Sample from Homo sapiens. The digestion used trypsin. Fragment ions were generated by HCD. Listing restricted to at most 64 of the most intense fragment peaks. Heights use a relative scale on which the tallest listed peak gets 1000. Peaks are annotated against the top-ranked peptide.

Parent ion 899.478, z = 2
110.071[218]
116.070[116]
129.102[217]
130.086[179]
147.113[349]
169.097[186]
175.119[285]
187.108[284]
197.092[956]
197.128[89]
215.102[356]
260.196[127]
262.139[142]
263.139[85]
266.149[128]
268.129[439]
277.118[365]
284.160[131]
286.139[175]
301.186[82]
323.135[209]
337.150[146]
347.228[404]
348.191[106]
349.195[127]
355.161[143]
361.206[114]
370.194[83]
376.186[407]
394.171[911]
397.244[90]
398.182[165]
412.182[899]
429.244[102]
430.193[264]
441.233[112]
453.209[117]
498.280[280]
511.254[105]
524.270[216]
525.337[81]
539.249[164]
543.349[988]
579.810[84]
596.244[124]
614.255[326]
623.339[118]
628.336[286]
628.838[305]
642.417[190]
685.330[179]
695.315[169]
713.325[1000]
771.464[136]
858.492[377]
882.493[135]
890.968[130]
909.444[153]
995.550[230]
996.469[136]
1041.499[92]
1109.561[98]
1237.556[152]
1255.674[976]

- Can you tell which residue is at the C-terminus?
  That is lysine (K).

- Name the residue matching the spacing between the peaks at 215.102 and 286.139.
  For a gap of 71.037, the match is alanine (A), with residue mass 71.037.

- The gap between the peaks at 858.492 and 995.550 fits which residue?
  The gap equals 137.058 and corresponds to histidine (H), which has a residue mass of 137.059.

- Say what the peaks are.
  - 110.071: Imm-H
- 116.070: a1
- 129.102: y1-H2O
- 130.086: y1-NH3
- 147.113: y1
- 187.108: a2
- 197.092: b2-H2O
- 197.128: VP internal
- 215.102: b2
- 260.196: y2
- 266.149: PVS-H2O internal
- 268.129: b3-H2O
- 284.160: PVS internal
- 286.139: b3
- 347.228: y3
- 355.161: b4-H2O
- 397.244: PVSL internal
- 398.182: PYH internal
- 412.182: b5-H2O
- 430.193: b5
- 453.209: HSEV internal
- 498.280: y9 2+
- 525.337: y5-H2O
- 543.349: y5
- 579.810: y10 2+
- 614.255: PYHSE internal
- 628.336: y11 2+
- 628.838: y11 2+ isotope
- 642.417: y6
- 713.325: PYHSEV internal
- 771.464: y7
- 858.492: y8
- 995.550: y9
- 1255.674: y11

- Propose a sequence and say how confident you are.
  - (+42.01)-TAASGIPYHSEVPVSLK 90%

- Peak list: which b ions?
  b2, b3 and b5.

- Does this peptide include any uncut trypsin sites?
  Zero missed sites.

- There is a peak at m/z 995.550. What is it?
  Peak at m/z 995.550, assigned y9: the last 9 residues (HSEVPVSLK), charge 1+.